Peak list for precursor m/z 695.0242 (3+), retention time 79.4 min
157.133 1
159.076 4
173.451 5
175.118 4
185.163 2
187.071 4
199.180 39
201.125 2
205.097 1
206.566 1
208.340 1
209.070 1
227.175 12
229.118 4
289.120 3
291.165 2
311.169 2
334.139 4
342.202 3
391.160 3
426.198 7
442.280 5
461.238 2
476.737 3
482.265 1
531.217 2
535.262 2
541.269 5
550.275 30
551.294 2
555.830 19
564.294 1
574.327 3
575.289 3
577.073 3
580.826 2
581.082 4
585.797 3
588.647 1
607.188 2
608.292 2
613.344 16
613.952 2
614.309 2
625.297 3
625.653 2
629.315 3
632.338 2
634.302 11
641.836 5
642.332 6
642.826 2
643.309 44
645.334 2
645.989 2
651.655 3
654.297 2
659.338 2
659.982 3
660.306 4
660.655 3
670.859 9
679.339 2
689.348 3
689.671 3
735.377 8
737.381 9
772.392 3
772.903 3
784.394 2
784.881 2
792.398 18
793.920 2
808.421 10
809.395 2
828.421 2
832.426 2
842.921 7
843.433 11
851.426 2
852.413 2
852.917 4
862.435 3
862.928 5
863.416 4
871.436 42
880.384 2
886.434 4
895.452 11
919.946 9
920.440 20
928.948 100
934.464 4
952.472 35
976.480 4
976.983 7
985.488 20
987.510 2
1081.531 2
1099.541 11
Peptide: ILDGTNEDDLHVYRPGIR 99%
Mods: none | Formula: C90H143N27O30 | Calculated mass: 2082.0494 Da | Mass error: +0.6 ppm | Backbone bonds with an ion: 11 of 17 | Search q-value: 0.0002 | Protein's organism: [Clostridium] asparagiforme | Precursor neutral mass: 2082.051 Da | Residues whose order the peaks leave open: L10-R14, P15-I17
Explained peaks: GT internal = 159.08, y_1 = 175.12, a_2 = 199.18, LD-CO internal = 201.13, b_2 = 227.18, LD internal = 229.12, b_3 = 342.20, y_4 = 442.28, b_5-H2O = 482.27, y_9^2 = 555.83, y_10^2 = 613.34, b_6 = 614.31, y_11^2 = 670.86, parent-NH3^3 = 689.35, y_12^2 = 735.38, y_13^2 = 792.40, y_14^2 = 842.92, y_15-H2O^2 = 862.44, y_15-NH3^2 = 862.93, y_15^2 = 871.44, y_16-H2O^2 = 919.95, y_16-NH3^2 = 920.44, y_16^2 = 928.95, y_17-H2O^2 = 976.48, y_17-NH3^2 = 976.98, y_17^2 = 985.49

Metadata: Sample conditions: material: cell lysate; treatment: vehicle (DMSO); time: 4 h. The peptides result from digestion with trypsin. The spectra were recorded on Orbitrap Fusion.